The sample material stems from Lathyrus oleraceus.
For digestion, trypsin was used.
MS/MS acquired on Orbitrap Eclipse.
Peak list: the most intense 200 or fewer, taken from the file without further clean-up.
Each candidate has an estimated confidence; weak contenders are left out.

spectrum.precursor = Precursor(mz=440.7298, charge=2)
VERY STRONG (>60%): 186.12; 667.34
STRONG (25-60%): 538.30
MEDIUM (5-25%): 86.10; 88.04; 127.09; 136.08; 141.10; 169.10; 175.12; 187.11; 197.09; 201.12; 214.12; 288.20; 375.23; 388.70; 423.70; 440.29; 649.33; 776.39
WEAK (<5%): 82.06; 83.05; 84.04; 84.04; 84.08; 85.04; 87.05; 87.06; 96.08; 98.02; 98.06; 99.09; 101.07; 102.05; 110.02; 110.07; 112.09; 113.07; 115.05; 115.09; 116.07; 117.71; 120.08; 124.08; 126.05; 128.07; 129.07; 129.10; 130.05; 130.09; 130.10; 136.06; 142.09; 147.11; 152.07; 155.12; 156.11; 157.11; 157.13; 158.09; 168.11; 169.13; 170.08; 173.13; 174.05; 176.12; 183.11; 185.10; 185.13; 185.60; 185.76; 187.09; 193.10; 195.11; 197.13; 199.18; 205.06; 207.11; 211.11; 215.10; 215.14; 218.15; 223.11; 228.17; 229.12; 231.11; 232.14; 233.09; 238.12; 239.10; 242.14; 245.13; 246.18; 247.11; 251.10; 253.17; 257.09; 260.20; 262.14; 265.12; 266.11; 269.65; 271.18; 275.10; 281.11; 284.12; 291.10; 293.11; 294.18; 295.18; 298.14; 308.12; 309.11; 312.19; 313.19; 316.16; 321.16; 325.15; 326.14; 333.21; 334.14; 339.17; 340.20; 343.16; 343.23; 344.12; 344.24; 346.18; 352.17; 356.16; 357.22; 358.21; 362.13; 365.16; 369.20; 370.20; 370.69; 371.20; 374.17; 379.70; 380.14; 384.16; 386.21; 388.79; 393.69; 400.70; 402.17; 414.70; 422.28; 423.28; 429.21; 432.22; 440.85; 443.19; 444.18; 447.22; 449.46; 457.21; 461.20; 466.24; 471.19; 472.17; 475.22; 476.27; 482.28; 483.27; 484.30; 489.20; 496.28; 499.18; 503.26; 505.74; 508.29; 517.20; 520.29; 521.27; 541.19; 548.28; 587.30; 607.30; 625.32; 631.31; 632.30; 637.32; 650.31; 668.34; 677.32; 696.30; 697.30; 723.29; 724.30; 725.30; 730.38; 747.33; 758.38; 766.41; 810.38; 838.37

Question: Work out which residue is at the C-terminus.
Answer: R, that is, arginine.

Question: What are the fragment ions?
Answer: y1+ (175.12), y2+ (288.20), y3+ (375.23), y4+ (538.30), y4++ (269.65), y5+ (667.34), y6+ (766.41), b2+ (214.12), b3+ (343.16), y1-H2O+ (157.11), y1-NH3+ (158.09), y2-NH3+ (271.18), y3-H2O+ (357.22), y3-NH3+ (358.21), y4-H2O+ (520.29), y4-NH3+ (521.27), y5-H2O+ (649.33), y5-NH3+ (650.31), b2-NH3+ (197.09), b3-H2O+ (325.15), b3-NH3+ (326.14), b4-NH3+ (489.20), a1+ (87.06), a2+ (186.12), internal SI-CO (173.13), internal SI-H2O (183.11), internal SI (201.12), internal VE-H2O (211.11), internal YS-CO (223.11), internal VE (229.12), internal YS-H2O (233.09), internal YS (251.10), internal EY-CO (265.12), internal EY-H2O (275.10), internal EY (293.11), internal EYS-H2O (362.13), internal EYS (380.14), immonium E-H2O (84.04), immonium L/I (86.10), immonium E (102.05), immonium R-NH3 (112.09), immonium Y (136.08), y1+ 13C (176.12), y5+ 13C (668.34)

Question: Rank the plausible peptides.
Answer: NVEYSIR
Confidence: 0.99

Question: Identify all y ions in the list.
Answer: y1, y2, y3, y4, y5 and y6.

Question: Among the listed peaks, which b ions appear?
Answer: b2 and b3.

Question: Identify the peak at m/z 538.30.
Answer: What appears at m/z 538.30 is y4+, namely the last 4 residues (YSIR), charge 1+.